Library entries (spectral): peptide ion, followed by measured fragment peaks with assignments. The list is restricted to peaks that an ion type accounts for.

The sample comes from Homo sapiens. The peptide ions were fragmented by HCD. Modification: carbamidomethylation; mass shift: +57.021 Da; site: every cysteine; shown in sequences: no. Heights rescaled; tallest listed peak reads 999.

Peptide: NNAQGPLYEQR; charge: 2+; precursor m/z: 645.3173
101.0710/194 immonium Q
102.0551/179 immonium E
136.0754/235 immonium Y
175.1190/213 y1
200.1030/91 internal AQ
212.0660/324 b2-NH3
229.0928/806 b2
282.1189/87 b3-H2O
283.1038/267 b3-NH3
300.1294/521 b3
303.1771/269 y2
432.2175/200 y3
595.2808/201 y4
805.4160/474 y6
862.4396/999 y7
973.4724/239 y8-NH3
990.4977/399 y8
1061.5406/283 y9
Confidence in the match: almost certain

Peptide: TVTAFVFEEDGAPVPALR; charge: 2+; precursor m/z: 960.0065
120.0810/69 immonium F
173.1292/139 a2
201.1245/75 b2
320.1621/124 internal TAF
355.1993/145 b4-H2O
373.2106/98 b4
456.2939/999 y4
502.2681/480 b5-H2O
520.2789/112 b5
652.4170/752 y6
780.4746/489 y8
895.4969/138 y9
1024.5411/333 y10
1153.5973/191 y11
1300.6541/930 y12
1399.7343/353 y13
Confidence in the match: almost certain